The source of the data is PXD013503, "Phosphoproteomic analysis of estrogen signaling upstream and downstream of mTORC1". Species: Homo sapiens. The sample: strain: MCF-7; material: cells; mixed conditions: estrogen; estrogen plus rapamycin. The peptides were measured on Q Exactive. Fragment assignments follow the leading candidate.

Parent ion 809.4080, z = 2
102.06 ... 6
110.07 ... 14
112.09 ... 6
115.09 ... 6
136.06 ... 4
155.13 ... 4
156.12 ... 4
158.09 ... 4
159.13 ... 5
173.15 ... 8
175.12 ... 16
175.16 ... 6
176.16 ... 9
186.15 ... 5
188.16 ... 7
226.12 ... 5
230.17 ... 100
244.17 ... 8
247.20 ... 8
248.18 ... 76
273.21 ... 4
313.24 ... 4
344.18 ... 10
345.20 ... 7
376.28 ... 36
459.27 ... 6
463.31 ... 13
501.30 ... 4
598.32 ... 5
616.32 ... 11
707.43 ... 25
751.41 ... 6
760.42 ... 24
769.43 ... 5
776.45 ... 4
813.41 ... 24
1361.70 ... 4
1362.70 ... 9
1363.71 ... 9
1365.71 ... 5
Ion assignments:
m/z 376.28: y1
m/z 463.31: y2
m/z 707.43: y4
m/z 345.20: b1
m/z 501.30: b2
m/z 616.32: b3
m/z 776.45: y5-98
m/z 598.32: b3-18
m/z 813.41: b5-98
m/z 760.42: prec-98(2+)
m/z 112.09: immonium R-17
m/z 230.17: whole tag
Assignment: [TMT6plex]-DRDQS[Phospho]PFSK[TMT6plex] - confident
Chemical formula: C61[13C]8H111N16[15N]2O24P; Organism: Homo sapiens; Neutral mass: 1616.801 Da; Residues the ladder does not order: Q4-S5, P6-F7